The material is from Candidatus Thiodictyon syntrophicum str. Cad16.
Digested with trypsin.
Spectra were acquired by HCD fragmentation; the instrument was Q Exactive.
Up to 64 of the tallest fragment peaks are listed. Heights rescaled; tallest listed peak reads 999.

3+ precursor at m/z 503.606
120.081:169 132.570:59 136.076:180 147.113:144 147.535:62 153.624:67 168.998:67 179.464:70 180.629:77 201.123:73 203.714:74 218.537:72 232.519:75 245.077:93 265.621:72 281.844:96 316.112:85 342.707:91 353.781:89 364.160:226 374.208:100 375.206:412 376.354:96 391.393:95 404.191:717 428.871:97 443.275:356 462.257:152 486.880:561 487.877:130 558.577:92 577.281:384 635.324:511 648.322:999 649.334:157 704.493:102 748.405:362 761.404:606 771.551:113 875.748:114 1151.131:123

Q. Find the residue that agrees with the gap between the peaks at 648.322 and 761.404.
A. Peak-to-peak difference 113.082; matches leucine or isoleucine (L/I), residue mass 113.084.

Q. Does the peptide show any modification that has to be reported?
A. Reportable modification: yes; oxidation on M1.

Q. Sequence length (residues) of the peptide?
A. A total of 13 residues.

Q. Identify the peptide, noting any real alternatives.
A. M[+15.9949]KVPYLLADESVK (99%)

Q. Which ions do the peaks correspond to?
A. 147.113 [y1]; 462.257 [y4]; 577.281 [y5]; 648.322 [y6]; 761.404 [y7]; 375.206 [b3]; 635.324 [b5]; 748.405 [b6]; 245.077 [int. DE]; 316.112 [int. ADE]; 374.208 [int. PYL]; 136.076 [Y immonium]

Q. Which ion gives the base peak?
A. The peak at m/z 648.322 comes from y6, that is, the last 6 residues (ADESVK), charge 1+.